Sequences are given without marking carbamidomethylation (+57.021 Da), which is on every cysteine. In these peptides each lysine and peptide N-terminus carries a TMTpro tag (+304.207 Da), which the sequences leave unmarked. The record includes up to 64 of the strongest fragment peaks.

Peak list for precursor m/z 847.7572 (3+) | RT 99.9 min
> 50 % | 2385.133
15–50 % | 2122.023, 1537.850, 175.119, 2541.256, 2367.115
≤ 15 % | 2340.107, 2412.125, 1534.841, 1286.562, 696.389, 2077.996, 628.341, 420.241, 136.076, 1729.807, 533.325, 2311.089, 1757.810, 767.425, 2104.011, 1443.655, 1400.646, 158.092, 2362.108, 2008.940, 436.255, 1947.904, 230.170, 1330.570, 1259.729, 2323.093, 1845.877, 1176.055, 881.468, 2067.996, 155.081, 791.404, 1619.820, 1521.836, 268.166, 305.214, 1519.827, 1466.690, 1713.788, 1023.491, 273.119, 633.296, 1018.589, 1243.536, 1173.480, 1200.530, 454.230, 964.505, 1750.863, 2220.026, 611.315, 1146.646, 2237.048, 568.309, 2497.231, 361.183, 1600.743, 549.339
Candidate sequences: unknown

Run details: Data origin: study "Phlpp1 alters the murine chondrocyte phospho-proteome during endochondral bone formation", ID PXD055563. Species of origin: Mus musculus. Conditions of this sample: material: chondrocytes; extract: total protein (unenriched); fraction: 06. Protein cleavage by trypsin. The mass spectrometer was Orbitrap Fusion Lumos.